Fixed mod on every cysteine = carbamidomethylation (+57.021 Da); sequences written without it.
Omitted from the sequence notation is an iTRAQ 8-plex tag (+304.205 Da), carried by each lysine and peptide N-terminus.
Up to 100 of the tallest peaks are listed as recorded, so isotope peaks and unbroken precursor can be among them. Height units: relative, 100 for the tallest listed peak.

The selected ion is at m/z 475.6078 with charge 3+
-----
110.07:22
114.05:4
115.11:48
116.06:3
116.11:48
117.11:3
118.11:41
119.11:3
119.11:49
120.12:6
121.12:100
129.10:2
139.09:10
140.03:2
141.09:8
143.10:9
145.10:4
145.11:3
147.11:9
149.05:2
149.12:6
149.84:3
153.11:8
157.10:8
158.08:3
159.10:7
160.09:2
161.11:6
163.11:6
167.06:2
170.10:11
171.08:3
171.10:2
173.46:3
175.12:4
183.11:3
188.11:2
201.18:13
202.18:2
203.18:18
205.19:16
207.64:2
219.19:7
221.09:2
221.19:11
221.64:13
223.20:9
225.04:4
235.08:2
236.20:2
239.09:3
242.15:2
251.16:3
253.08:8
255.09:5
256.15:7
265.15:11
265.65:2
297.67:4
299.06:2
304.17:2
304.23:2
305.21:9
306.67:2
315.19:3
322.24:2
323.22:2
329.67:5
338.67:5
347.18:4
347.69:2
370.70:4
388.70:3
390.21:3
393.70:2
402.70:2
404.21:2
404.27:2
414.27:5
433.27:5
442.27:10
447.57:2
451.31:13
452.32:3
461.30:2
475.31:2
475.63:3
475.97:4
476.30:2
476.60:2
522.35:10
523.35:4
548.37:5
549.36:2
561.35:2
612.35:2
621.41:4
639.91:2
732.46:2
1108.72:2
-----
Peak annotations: 121.12 [tag reporter], 119.11 [tag reporter], 116.11 [tag reporter], 115.11 [tag reporter], 118.11 [tag reporter], 110.07 [imm(H)], 451.31 [y1], 221.64 [b1²⁺], 265.15 [b2²⁺], 522.35 [y2], 442.27 [b1], 256.15 [b2-H2O²⁺], 120.12 [tag reporter], 338.67 [b3²⁺], 414.27 [a1], 329.67 [b3-H2O²⁺], 621.41 [y3], 523.35 [y2 isotope], 117.11 [tag reporter], 119.11 [tag reporter], 452.32 [y1 isotope], 402.70 [b4²⁺], 732.46 [y4-NH3], 393.70 [b4-H2O²⁺], 265.65 [b2²⁺ isotope]
Peptide call: HSM(+15.99)QVAK - 0.99
Modified residues: oxidation on M3; Molecular formula: C47[13C]14H105N17[15N]2O17S; Calculated mass: 1423.8067 Da; Error: -3.6 ppm; Cleavages seen: 6 of 6; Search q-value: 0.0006

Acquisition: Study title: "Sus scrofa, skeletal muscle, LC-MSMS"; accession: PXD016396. Sample source (organism): Sus scrofa domesticus. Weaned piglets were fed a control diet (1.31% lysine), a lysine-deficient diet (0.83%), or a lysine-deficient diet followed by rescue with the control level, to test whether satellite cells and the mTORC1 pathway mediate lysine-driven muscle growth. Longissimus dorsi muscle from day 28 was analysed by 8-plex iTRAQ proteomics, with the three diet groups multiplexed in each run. The sample: run type: fraction series; strain: Duroc x Landrace x Large White crossbred; material: longissimus dorsi skeletal muscle; multiplexed diets: control (1.31% lysine), lysine deficiency (0.83% lysine), lysine rescue, pooled reference; fraction: 14. Proteins were proteolysed with trypsin. Peptides were fragmented with HCD and the spectra were recorded on Orbitrap Fusion.